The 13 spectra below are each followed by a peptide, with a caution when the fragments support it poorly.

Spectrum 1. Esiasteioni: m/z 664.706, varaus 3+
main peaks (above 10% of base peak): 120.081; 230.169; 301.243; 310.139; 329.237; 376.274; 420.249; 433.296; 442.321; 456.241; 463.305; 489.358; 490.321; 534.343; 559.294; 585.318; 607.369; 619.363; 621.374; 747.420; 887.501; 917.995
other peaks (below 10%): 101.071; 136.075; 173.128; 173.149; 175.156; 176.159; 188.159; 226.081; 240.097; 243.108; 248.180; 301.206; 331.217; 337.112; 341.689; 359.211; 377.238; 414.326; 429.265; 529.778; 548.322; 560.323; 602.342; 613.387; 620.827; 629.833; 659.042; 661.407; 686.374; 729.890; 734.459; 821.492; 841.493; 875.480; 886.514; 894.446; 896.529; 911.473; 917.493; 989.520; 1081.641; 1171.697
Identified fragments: y1 +K[TMT6plex] (376.274) | y2 +S (463.305) | y3 +A (534.343) | y4 +S (621.374) | y5 +I (734.459) | y6 +S (821.492) | y8 +FL (1081.641) | b1 +[TMT6plex]-E (359.211) | b3 +SR (602.342) | b6 +PPD (911.473) | b6^2 (456.241) | b7^2 +F (529.778) | b9^2 +LS (629.833) | b10^2 +I (686.374) | b11^2 +S (729.890) | b3-NH3 (585.318) | b4-NH3^2 (341.689) | b6-NH3 (894.446) | b9-H2O^2 (620.827) | a1 (331.217) | internal PPD (310.139) | imm F (120.081) | whole tag (230.169)
Peptide call: [TMT6plex]-ESRPPDFLSISASK[TMT6plex] (99%)

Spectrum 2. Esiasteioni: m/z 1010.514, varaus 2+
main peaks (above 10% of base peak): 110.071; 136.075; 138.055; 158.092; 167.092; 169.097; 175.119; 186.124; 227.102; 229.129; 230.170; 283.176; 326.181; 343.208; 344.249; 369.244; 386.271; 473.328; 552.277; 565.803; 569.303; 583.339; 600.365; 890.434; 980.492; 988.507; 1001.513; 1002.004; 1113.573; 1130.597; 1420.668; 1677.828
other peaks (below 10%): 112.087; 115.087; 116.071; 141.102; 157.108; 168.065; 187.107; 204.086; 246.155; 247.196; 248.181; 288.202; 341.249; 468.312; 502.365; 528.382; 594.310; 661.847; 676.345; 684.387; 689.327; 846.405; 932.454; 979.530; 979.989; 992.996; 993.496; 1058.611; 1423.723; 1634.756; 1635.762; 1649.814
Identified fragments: y1 +R (175.119) | y2 +A (246.155) | y3 +P (343.208) | y5 +PE (569.303) | y8 +GYT (890.434) | y13 (1420.668) | y15 +VD (1634.756) | b1 +[TMT6plex]-R (386.271) | b3 +VD (600.365) | b8 (1130.597) | b8^2 (565.803) | b9^2 +G (594.310) | b13 (1677.828) | y1-H2O (157.108) | y1-NH3 (158.092) | y2-NH3 (229.129) | y3-NH3 (326.181) | y5-NH3 (552.277) | b2-NH3 (468.312) | b3-NH3 (583.339) | b4-NH3 (684.387) | b8-NH3 (1113.573) | precursor-H2O^2 (1001.513) | precursor-NH3^2 (1002.004) | internal PA-CO (141.102) | internal PA (169.097) | internal PE (227.102) | imm R-NH3 (112.087) | imm Y (136.075) | whole tag (230.170) | y15 iso1 (1635.762)
Peptide call: [TMT6plex]-RVDTLNSDGYTPEPAR (99%)

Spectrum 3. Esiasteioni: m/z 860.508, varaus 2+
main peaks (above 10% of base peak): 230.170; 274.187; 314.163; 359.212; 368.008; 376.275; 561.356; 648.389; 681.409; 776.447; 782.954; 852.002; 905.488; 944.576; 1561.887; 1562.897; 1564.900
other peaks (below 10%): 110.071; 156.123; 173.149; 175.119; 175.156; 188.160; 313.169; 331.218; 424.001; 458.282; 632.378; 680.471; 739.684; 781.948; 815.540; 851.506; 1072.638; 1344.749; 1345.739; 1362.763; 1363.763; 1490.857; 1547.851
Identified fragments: y1 +K[TMT6plex] (376.275) | y3 +GQ (561.356) | y4 +S (648.389) | y5 +Q (776.447) | y6 +E (905.488) | y8^2 +VK[TMT6plex] (681.409) | b1 +[TMT6plex]-E (359.212) | b2 +V (458.282) | b3 +K[TMT6plex] (815.540) | b4 +E (944.576) | b5 +Q (1072.638) | b8 +SGQ (1344.749) | a1 (331.218) | precursor-H2O^2 (851.506) | precursor-NH3^2 (852.002) | whole tag (230.170)
Peptide call: [TMT6plex]-EVK[TMT6plex]EQSGQK[TMT6plex] (99%)

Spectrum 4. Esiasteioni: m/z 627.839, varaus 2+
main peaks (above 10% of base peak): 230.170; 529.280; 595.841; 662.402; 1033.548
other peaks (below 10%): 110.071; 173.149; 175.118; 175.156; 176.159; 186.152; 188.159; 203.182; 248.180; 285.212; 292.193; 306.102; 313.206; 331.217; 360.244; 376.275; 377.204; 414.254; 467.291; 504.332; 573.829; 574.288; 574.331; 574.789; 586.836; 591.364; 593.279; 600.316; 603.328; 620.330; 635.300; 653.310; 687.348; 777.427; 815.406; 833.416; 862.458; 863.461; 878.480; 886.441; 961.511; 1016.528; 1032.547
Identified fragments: y1 +K[TMT6plex] (376.275) | y2 +Q (504.332) | y3 +S (591.364) | y4 +A (662.402) | y5 +D (777.427) | y6 +T (878.480) | b1 +[TMT6plex]-M[Oxidation] (377.204) | b3 +TD (593.279) | b2-CH4SO (414.254) | b3-CH4SO (529.280) | b4-CH4SO (600.316) | b5-CH4SO (687.348) | b6-CH4SO (815.406) | precursor-CH4SO^2 (595.841) | whole tag (230.170)
Peptide call: [TMT6plex]-M[Oxidation]TDASQK[TMT6plex] (90%)

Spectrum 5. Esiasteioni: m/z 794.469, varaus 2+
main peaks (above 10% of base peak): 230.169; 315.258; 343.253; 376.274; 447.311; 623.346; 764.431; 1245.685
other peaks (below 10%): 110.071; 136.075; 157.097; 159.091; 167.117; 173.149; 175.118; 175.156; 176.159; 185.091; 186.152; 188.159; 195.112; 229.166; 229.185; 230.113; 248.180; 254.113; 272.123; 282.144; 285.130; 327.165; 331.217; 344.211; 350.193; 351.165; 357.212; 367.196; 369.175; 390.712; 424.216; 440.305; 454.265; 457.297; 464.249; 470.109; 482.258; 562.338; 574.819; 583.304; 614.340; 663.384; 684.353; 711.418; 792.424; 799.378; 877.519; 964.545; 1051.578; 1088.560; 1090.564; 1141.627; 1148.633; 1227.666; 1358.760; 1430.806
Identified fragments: y1 +K[TMT6plex] (376.274) | y2 +A (447.311) | y3 +D (562.338) | y4 +T (663.384) | y5 +T (764.431) | y6 +I (877.519) | y7 +S (964.545) | y8 +S (1051.578) | y9 +P (1148.633) | y9^2 (574.819) | y10 +P (1245.685) | y10^2 (623.346) | b1 +[TMT6plex]-L (343.253) | b2 +P (440.305) | b5 +PSS (711.418) | b9 (1141.627) | y10-H2O (1227.666) | y10-H2O^2 (614.340) | a1 (315.258) | internal PS-CO (157.097) | internal PP-CO (167.117) | internal PS (185.091) | internal PP (195.112) | internal PSS-H2O (254.113) | internal PSS (272.123) | internal PPS (282.144) | internal PPSS (369.175) | internal PPSSI (482.258) | internal PPSSIT (583.304) | whole tag (230.169)
Peptide call: [TMT6plex]-LPPSSITTDAK[TMT6plex] (99%)

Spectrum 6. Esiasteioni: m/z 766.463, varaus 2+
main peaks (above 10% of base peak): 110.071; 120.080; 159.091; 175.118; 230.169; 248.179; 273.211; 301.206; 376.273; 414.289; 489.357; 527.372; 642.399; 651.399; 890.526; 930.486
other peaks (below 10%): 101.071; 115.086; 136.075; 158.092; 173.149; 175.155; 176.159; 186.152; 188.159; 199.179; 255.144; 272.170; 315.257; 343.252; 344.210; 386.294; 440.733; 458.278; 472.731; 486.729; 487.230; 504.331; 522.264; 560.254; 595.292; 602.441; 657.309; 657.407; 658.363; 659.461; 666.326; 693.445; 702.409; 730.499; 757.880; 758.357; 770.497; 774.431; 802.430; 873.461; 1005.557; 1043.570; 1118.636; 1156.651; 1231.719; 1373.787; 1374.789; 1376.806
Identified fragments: y1 +K[TMT6plex] (376.273) | y2 +L (489.357) | y3 +I (602.441) | y4 +G (659.461) | y5 +A (730.499) | y6 +C[Carbamidomethyl] (890.526) | y7 +D (1005.557) | y8 +I (1118.636) | y9 +I (1231.719) | b1 +[TMT6plex]-A (301.206) | b2 +I (414.289) | b3 +I (527.372) | b4 +D (642.399) | b5 +C[Carbamidomethyl] (802.430) | b6 +A (873.461) | b7 +G (930.486) | b8 +I (1043.570) | b9 +L (1156.651) | a1 (273.211) | a2 (386.294) | a5 (774.431) | whole tag (230.169)
Peptide call: [TMT6plex]-AIIDC[Carbamidomethyl]AGILK[TMT6plex] (99%)

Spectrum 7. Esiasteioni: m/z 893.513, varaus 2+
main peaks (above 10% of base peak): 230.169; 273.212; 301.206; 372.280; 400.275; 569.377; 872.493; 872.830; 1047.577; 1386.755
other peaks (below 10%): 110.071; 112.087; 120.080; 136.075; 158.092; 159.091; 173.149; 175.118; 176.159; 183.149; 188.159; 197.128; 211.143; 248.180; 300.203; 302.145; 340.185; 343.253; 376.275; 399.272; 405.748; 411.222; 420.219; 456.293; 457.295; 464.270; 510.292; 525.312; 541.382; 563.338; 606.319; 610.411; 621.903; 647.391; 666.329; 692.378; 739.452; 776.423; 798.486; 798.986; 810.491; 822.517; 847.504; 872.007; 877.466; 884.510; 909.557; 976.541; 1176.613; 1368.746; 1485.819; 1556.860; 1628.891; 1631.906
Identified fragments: y1 +R (175.118) | y4 +TSG (420.219) | y6 +SV (606.319) | y8 +GL (776.423) | y9 +T (877.466) | y10 +V (976.541) | y11 +A (1047.577) | y12 +E (1176.613) | y14 +PL (1386.755) | y15 +V (1485.819) | b1 +[TMT6plex]-A (301.206) | b2 +V (400.275) | b4 +PL (610.411) | b5 +E (739.452) | b6 +A (810.491) | b7 +V (909.557) | y1-NH3 (158.092) | y3-NH3 (302.145) | y14-H2O (1368.746) | a1 (273.212) | a2 (372.280) | precursor-H2O^2 (884.510) | internal PL-CO (183.149) | internal VP (197.128) | internal PL (211.143) | internal PLE (340.185) | internal PLEA (411.222) | internal PLEAV (510.292) | imm R-NH3 (112.087) | whole tag (230.169)
Peptide call: [TMT6plex]-AVPLEAVTGLSVTSGR (99%)

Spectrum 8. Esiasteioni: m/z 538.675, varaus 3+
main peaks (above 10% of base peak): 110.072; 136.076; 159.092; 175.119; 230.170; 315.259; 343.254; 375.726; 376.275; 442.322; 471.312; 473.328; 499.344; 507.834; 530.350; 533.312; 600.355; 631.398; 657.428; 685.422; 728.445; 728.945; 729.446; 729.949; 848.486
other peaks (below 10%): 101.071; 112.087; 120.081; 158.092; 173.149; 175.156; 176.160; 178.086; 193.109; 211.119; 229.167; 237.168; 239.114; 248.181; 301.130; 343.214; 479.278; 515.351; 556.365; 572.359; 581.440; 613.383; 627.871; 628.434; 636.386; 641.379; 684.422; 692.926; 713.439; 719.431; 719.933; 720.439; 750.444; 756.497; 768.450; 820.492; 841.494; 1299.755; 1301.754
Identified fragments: y1 +R (175.119) | y6^2 (507.834) | y7^2 +E (572.359) | y8^2 +Q (636.386) | b1 +[TMT6plex]-L (343.254) | b2 +Q (471.312) | b3 +E (600.355) | b4 +L (713.439) | b5 +Q (841.494) | y1-NH3 (158.092) | y2-NH3 (515.351) | y3-NH3 (628.434) | y4-NH3 (756.497) | y8-NH3^2 (627.871) | a1 (315.259) | imm Q (101.071) | imm R-NH3 (112.087) | whole tag (230.170)
Peptide call: [TMT6plex]-LQELQQLK[TMT6plex]R (99%)

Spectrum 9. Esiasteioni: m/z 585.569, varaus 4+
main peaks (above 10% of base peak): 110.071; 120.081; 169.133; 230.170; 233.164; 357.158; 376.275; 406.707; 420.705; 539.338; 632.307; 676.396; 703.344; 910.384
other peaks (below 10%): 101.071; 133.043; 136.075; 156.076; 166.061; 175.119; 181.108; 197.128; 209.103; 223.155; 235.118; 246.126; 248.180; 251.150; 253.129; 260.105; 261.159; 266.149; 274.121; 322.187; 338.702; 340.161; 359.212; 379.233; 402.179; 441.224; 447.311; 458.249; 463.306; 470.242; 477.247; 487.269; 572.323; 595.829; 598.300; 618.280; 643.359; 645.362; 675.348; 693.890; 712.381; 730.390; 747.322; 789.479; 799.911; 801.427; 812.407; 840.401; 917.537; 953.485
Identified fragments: y1 +K[TMT6plex] (376.275) | y2 +Y (539.338) | y3 +H (676.396) | y3^2 (338.702) | y4 +L (789.479) | y5 +Q (917.537) | y7^2 +C[Carbamidomethyl]L (595.829) | y8^2 +V (645.362) | y9^2 +P (693.890) | b1 +[TMT6plex]-E (359.212) | b4 +GTD (632.307) | b5 +A (703.344) | b6 +H (840.401) | b6^2 (420.705) | b7 +L (953.485) | b7^2 (477.247) | a5 (675.348) | a6 (812.407) | internal PV-CO (169.133) | internal AH-CO (181.108) | internal PV (197.128) | internal AH (209.103) | internal HL-CO (223.155) | internal C[Carbamidomethyl]L-CO (246.126) | internal HL (251.150) | internal VC[Carbamidomethyl] (260.105) | internal C[Carbamidomethyl]L (274.121) | internal AHL (322.187) | internal PVC[Carbamidomethyl] (357.158) | internal C[Carbamidomethyl]LQ (402.179) | internal LPVC[Carbamidomethyl] (470.242) | internal PVC[Carbamidomethyl]LQ (598.300) | imm Q (101.071) | imm H (110.071) | imm C(cam) (133.043) | imm Y (136.075) | whole tag (230.170)
Peptide call: [TMT6plex]-EGTDAHLPVC[Carbamidomethyl]LQLHYK[TMT6plex] (99%)

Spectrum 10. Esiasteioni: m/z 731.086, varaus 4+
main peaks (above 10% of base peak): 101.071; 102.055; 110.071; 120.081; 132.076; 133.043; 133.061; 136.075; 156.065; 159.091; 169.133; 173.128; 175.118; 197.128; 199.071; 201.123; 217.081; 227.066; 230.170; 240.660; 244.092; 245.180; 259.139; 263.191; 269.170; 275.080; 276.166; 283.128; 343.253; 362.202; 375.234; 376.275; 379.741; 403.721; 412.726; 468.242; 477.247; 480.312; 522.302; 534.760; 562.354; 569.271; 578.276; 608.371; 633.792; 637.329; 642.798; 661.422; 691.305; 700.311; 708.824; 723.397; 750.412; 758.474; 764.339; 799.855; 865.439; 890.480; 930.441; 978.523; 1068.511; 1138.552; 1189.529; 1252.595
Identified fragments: y1 +R (175.118) | y2 +T (276.166) | y3 +V (375.234) | y4 +F (522.302) | y5 +D (637.329) | y6 +L (750.412) | y7 +D (865.439) | y8 +L (978.523) | y9 +C[Carbamidomethyl] (1138.552) | y10 +N (1252.595) | b1 +[TMT6plex]-L (343.253) | b2 +H (480.312) | b2^2 (240.660) | b3^2 +G (269.170) | b4 +A (608.371) | b5 +D (723.397) | b5^2 (362.202) | b6^2 +T (412.726) | b7^2 +E (477.247) | b8 +D (1068.511) | b8^2 (534.760) | b9^2 +S (578.276) | b10^2 +E (642.798) | b11^2 +D (700.311) | b12^2 +Q (764.339) | b13^2 +A (799.855) | y2-NH3 (259.139) | b6-H2O^2 (403.721) | b7-H2O^2 (468.242) | b9-H2O^2 (569.271) | b10-H2O^2 (633.792) | b11-H2O^2 (691.305) | internal VT-CO (173.128) | internal DT-H2O (199.071) | internal VT (201.123) | internal DT (217.081) | internal DQ (244.092) | internal NC[Carbamidomethyl] (275.080) | imm Q (101.071) | imm E (102.055) | imm H (110.071) | imm F (120.081) | imm C(cam) (133.043) | whole tag (230.170)
Peptide call: [TMT6plex]-LHGADTEDSEDQAANC[Carbamidomethyl]LDLDFVTR (99%)

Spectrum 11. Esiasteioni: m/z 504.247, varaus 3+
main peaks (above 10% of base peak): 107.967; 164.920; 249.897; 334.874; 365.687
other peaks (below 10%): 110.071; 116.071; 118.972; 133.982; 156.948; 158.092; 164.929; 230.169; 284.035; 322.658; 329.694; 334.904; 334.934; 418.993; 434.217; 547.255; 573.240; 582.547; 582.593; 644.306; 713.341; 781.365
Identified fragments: y7 (547.255) | y8 +P (644.306) | y8^2 (322.658) | y9 +H (781.365) | b5^2 (365.687) | b6^2 +H (434.217) | y1-NH3 (158.092) | b5-NH3 (713.341) | imm H (110.071) | whole tag (230.169)
Peptide call: [TMT6plex]-DGRGDHPGGGGGSR (60%)

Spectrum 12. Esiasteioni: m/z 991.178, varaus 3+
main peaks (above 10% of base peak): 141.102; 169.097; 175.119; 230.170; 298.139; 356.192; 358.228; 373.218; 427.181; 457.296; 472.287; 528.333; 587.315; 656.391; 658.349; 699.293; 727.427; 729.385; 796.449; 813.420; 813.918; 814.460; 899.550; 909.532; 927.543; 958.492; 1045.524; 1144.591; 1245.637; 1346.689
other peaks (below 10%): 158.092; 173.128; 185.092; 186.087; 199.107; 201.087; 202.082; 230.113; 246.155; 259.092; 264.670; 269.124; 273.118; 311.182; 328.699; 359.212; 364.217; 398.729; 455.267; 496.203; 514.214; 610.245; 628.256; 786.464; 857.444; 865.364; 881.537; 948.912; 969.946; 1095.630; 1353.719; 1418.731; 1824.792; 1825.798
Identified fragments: y1 +R (175.119) | y3 +PT (373.218) | y4 +V (472.287) | y5 +D (587.315) | y6 +A (658.349) | y7 +A (729.385) | y8 +Q (857.444) | y9 +T (958.492) | y10 +S (1045.524) | y11 +V (1144.591) | y12 +T (1245.637) | y13 +T (1346.689) | b1 +[TMT6plex]-Q (358.228) | b2 +V (457.296) | b3 +A (528.333) | b4 +Q (656.391) | b5 +A (727.427) | b6 +S (814.460) | b7 +I (927.543) | b9 +PA (1095.630) | b11 +EE (1353.719) | y1-NH3 (158.092) | y3-NH3 (356.192) | b6-H2O (796.449) | b7-H2O (909.532) | a6 (786.464) | a7 (899.550) | internal PA-CO (141.102) | internal PA (169.097) | internal NA (186.087) | internal PT (199.107) | internal AE (201.087) | internal SN (202.082) | internal TQ (230.113) | internal EE (259.092) | internal SNA (273.118) | internal PAE (298.139) | internal PAEE (427.181) | internal PAEES (514.214) | internal PAEESN (628.256) | whole tag (230.170)
Peptide call: [TMT6plex]-QVAQASIPAEESNATTVSTQAADVPTR (99%)

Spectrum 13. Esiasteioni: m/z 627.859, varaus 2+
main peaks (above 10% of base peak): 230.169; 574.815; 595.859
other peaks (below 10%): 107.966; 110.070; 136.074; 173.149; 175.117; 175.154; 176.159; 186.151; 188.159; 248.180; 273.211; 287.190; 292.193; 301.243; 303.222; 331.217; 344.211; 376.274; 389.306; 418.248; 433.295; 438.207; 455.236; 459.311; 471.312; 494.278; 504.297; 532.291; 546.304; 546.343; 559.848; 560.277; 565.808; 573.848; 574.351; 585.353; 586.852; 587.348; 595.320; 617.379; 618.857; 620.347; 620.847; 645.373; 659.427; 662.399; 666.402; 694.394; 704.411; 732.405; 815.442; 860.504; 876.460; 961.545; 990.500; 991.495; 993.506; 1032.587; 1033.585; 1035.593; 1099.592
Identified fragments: y1 +K[TMT6plex] (376.274) | b1 +[TMT6plex]-T (331.217) | b2 +S (418.248) | b3 +N (532.291) | b4 +L (645.373) | b5 +S (732.405) | y2-CH4SO (459.311) | y3-CH4SO (546.343) | y4-CH4SO (659.427) | y6-CH4SO (860.504) | b6-CH4SO (815.442) | a1 (303.222) | a3 (504.297) | a4 (617.379) | a5 (704.411) | precursor-CH4SO^2 (595.859) | precursor-H2O^2 (618.857) | whole tag (230.169)
Peptide call: [TMT6plex]-TSNLSM[Oxidation]K[TMT6plex] (90%)

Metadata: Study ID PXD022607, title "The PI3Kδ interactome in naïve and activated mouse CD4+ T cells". The sample under study is from Mus musculus. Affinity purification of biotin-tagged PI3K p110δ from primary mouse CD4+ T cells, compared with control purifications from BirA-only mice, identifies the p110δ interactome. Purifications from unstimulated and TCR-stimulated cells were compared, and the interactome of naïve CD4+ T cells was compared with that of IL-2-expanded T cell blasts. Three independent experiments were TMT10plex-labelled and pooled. Sample details: material: CD4+ T cell blasts; extract: streptavidin affinity purification; mixed: p110δ-AviTag vs control pull-down, unstimulated vs TCR-stimulated. Proteolysis: trypsin. Instrument: Q Exactive Plus, HCD.